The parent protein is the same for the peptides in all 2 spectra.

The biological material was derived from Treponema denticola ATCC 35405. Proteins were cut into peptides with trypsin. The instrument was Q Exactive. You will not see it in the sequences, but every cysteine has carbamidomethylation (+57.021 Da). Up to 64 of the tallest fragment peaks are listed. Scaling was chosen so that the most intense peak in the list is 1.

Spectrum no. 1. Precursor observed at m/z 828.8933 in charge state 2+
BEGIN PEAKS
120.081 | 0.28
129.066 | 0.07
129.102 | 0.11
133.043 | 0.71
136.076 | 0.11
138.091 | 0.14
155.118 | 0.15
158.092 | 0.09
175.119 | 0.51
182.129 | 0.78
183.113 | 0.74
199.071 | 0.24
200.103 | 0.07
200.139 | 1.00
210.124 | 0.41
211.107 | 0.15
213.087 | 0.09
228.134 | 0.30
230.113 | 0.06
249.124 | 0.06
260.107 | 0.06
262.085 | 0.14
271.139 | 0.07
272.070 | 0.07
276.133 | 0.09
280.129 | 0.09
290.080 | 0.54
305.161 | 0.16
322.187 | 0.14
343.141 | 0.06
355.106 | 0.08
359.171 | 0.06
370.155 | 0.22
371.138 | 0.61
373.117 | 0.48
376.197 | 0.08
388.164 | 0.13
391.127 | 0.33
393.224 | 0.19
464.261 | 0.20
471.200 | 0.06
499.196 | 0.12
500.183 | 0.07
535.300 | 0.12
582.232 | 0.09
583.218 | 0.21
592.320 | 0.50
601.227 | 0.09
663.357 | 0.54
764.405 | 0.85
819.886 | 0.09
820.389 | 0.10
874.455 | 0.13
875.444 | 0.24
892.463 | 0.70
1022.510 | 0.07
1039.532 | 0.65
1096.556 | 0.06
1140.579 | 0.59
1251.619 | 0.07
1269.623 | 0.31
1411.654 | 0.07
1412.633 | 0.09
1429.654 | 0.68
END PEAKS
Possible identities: {"QVCETFQTAGAAAFR": 0.99}
Annotation:
* 200.139 = a2
* 764.405 = y8
* 133.043 = Imm-C(cam)
* 892.463 = y9
* 1429.654 = y13
* 1039.532 = y10
* 371.138 = b3-NH3
* 1140.579 = y11
* 290.080 = int(CE)
* 663.357 = y7
* 175.119 = y1
* 592.320 = y6
* 373.117 = int(CET-H2O)
* 210.124 = b2-H2O
* 391.127 = int(CET)
* 1269.623 = y12
* 228.134 = b2
* 120.081 = Imm-F
* 875.444 = y9-NH3
* 370.155 = b3-H2O
* 464.261 = y4
* 393.224 = y3
* 305.161 = y2-NH3
* 211.107 = b2-NH3
* 322.187 = y2
* 262.085 = int(CE-CO)
* 388.164 = b3
* 874.455 = y9-H2O
* 535.300 = y5
* 499.196 = b4-H2O
* 820.389 = p-H2O++ iso1
* 819.886 = p-H2O++
* 276.133 = int(FQ)
* 1412.633 = y13-NH3
* 601.227 = b5-NH3
* 158.092 = y1-NH3
* 376.197 = y3-NH3
* 271.139 = int(AGAA)
* 1022.510 = y10-NH3
* 129.066 = int(AG)
* 500.183 = b4-NH3
* 272.070 = int(CE-H2O)
* 1411.654 = y13-H2O
* 1251.619 = y12-H2O
* 200.103 = int(AGA)
* 230.113 = int(QT)
* 260.107 = int(VC)
* 249.124 = int(TF)

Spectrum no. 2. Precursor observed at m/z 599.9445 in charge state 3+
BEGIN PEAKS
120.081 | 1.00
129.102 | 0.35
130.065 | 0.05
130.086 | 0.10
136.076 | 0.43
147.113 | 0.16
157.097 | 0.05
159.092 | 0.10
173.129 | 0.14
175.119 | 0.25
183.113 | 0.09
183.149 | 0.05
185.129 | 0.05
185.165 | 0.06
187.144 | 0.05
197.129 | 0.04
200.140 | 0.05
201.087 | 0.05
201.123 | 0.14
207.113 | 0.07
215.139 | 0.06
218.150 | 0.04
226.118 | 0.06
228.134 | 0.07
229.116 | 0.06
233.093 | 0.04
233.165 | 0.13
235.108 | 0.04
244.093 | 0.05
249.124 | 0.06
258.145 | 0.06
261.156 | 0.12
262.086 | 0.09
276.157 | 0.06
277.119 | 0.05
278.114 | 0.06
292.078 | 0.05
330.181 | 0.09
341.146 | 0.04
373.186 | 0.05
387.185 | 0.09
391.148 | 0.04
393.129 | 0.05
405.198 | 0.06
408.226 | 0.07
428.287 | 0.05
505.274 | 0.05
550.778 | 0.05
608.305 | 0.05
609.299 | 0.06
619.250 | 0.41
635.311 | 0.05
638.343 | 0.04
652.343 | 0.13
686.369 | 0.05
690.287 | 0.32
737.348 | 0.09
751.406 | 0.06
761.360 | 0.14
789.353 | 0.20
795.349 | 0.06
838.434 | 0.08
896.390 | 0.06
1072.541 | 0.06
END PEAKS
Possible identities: {"RSEMDAVLTCMVEEK": 0.99}
Annotation:
* 619.250 = b5
* 129.102 = y1-H2O
* 690.287 = b6
* 789.353 = b7
* 147.113 = y1
* 761.360 = a7
* 130.086 = y1-NH3
* 387.185 = y3-H2O
* 795.349 = y6
* 276.157 = y2
* 258.145 = y2-H2O
* 405.198 = y3
* 896.390 = y7
* 635.311 = y5
* 393.129 = int(TCM)
* 373.186 = b3
* 391.148 = int(CMV)

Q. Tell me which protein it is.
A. Aminotransferase, DegT/DnrJ/EryC1/StrS family (TDE_1590, Q73MB9).

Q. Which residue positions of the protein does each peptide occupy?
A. RSEMDAVLTCMVEEK (12-26), QVCETFQTAGAAAFR (39-53).

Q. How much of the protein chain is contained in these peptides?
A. Of 341 residues, they cover 30 (9%).